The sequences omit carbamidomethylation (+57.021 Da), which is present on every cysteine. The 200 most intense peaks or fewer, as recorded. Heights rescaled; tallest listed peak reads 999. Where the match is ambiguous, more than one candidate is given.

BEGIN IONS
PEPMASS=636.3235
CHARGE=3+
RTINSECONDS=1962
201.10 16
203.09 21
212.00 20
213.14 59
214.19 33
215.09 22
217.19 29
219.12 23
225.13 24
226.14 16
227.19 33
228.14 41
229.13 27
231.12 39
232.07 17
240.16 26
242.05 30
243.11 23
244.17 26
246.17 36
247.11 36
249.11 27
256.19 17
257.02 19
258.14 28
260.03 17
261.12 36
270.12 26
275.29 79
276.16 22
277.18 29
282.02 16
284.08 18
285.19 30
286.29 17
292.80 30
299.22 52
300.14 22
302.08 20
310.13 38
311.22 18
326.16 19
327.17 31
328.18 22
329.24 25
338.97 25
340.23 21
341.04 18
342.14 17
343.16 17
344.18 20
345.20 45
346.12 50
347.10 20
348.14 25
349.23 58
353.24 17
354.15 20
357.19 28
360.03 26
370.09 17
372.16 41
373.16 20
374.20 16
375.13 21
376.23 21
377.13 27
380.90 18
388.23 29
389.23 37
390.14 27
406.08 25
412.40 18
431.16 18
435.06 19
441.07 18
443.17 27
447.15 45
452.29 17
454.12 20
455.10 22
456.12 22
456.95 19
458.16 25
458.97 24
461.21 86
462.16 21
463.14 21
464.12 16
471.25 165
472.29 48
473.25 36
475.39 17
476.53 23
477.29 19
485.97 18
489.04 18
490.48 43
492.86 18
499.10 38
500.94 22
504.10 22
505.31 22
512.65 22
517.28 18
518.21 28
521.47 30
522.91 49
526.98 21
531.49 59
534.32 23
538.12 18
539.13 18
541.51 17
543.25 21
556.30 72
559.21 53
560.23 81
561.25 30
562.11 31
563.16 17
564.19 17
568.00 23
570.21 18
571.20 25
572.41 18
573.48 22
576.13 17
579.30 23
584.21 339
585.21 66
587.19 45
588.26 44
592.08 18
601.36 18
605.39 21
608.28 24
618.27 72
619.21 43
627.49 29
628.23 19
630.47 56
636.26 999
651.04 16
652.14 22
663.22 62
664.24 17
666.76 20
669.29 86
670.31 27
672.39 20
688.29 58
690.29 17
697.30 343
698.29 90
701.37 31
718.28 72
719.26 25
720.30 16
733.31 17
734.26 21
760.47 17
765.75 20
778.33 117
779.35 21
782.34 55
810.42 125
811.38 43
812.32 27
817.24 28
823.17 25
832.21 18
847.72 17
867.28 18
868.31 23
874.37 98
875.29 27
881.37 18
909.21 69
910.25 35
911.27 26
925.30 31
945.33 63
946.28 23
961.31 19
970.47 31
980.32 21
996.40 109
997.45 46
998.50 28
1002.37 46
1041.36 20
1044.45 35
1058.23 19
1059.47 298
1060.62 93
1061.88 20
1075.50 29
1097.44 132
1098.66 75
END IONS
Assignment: RGAGEILLTSMDSDGEKK - firm
Modified residues: none
Error: +1.1 ppm
Source protein: Imidazole glycerol phosphate synthase subunit HisF (hisF, O34727)
Location: 165-182
Taxon: Bacillus subtilis
Stretches of unproven order: R1-A3, G4-E5, S13-D14, G15-E16
Fragment ions:
y2-NH3: 258.14
y2: 275.29
b3: 285.19
b6^2: 292.80
b7^2: 349.23
y4: 461.21
y4 13C: 462.16
b5: 471.25
b5 13C: 472.29
b6: 584.21
b6 13C: 585.21
parent-H2O^3: 630.47
y6: 663.22
y6 13C: 664.24
b7: 697.30
b7 13C: 698.29
y7: 778.33
y7 13C: 779.35
b8: 810.42
b8 13C: 811.38
y8: 909.21
y8 13C: 910.25
y9: 996.40
y9 13C: 997.45
y10: 1097.44

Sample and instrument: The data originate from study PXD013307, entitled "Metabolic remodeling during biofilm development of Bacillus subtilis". The biological material was derived from Bacillus subtilis subsp. subtilis NCIB 3610 = ATCC 6051 = DSM 10. Recorded for this sample: strain: NCIB 3610; material: pellicle biofilm cells; time: 32 h. Proteins were subjected to digestion with trypsin. The technique used to fragment the peptides was HCD. Fragment tolerance: 0.5 m/z.